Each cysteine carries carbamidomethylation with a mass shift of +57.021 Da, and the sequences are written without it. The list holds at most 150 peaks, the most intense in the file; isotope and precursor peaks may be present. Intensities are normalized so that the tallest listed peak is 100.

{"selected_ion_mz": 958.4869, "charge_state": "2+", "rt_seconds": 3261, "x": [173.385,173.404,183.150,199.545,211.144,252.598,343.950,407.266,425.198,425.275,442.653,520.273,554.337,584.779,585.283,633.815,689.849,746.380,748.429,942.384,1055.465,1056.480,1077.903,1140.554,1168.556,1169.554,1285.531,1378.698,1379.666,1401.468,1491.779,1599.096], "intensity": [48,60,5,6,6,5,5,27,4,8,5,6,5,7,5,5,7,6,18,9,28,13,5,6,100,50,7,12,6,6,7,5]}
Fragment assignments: 183.15 internal-IP-CO, 211.14 internal-IP, 425.20 y4, 425.28 internal-PILT, 520.27 y5-H2O, 584.78 b11^2, 585.28 b11^2+i, 689.85 b13^2, 746.38 b14^2, 748.43 y7, 942.38 b9, 1055.47 b10, 1140.55 a11, 1168.56 b11, 1169.55 b11+i, 1378.70 b13, 1491.78 b14
Best hit: HGGLMADEMIIPILTFAS
Estimated confidence: very likely
Could also be: n/a
Chemical formula: C86H138N20O25S2
Calculated mass: 1914.9583 Da
Matched intensity: 58%
Cleavages seen: 5 of 17
Source protein: Type I phosphodiesterase / nucleotide pyrophosphatase (FEAC_21070, A0A0D8FS77)
Observed mass: 1914.959 Da

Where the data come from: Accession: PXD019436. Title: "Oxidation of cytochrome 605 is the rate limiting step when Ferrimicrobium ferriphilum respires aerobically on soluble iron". Sample origin: Ferrimicrobium acidiphilum DSM 19497. Recorded for this sample: run type: fraction series; strain: DSM 19497; material: cells; fraction: basic reverse phase fraction 03. Enzyme: trypsin. Instrument used: Orbitrap Fusion. Fragmentation used: HCD.